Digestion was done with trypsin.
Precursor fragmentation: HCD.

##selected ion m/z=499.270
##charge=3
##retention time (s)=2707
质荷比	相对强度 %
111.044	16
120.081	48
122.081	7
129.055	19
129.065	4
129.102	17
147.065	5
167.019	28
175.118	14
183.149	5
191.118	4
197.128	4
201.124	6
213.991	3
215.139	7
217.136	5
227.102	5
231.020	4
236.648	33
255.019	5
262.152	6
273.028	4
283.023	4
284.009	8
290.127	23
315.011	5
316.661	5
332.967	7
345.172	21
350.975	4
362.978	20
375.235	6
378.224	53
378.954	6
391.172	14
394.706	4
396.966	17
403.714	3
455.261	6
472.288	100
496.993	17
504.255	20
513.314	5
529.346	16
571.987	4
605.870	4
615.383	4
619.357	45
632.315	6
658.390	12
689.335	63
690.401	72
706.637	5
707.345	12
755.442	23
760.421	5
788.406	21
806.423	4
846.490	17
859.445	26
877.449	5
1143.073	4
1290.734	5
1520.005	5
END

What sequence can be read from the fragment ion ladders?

Precursor at m/z 499.270 and 3+, hence neutral mass 1494.788 Da.

y series, read from the C-terminus, starting from water plus a proton (19.018):
y1 175.118: +156.100 = R
y2 262.152: +87.034 = S
y3 375.235: +113.083 = L/I
y4 472.288: +97.053 = P
y5 619.357: +147.069 = F
y6 690.401: +71.044 = A
y ion 846.490: +156.089 = possibly R, or G + V
From the final y ion to the whole peptide (MH+): 649.31 = residues left unassigned

We read the b series from the N-terminus, starting from a proton (1.007):
b ion 707.345: +706.338 = residues left unassigned
b ion 806.423: +99.078 = V
b ion 877.449: +71.026 = A

The complement of y 846.490 lies 57.03 from b 707.345: G

What the steps support is [gap 649.31]GVAFPLSR; they leave the rest open. Read L as L or I.

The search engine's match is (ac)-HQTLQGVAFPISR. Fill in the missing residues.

649.31 Da is (ac)-HQTLQ, whose residues add up to 649.318.
Whole peptide: calculated 1494.794 Da, measured 1494.788.

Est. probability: 90%
Assigned peaks:
| m/z | ion |
|---|---|
| 120.081 | immonium F |
| 175.118 | y1 |
| 197.128 | internal-TL-H2O |
| 201.124 | internal-IS |
| 215.139 | internal-TL |
| 236.648 | y4^2 |
| 262.152 | y2 |
| 290.127 | b2-H2O |
| 316.661 | b5-H2O^2 |
| 345.172 | b6-H2O^2 |
| 375.235 | y3 |
| 391.172 | b3-H2O |
| 394.706 | b7-H2O^2 |
| 403.714 | b7^2 |
| 455.261 | y4-NH3 |
| 472.288 | y4 |
| 504.255 | b4-H2O |
| 619.357 | y5 |
| 632.315 | b5-H2O |
| 689.335 | b6-H2O |
| 690.401 | y6 |
| 707.345 | b6 |
| 788.406 | b7-H2O |
| 806.423 | b7 |
| 846.490 | y8 |
| 859.445 | b8-H2O |
| 877.449 | b8 |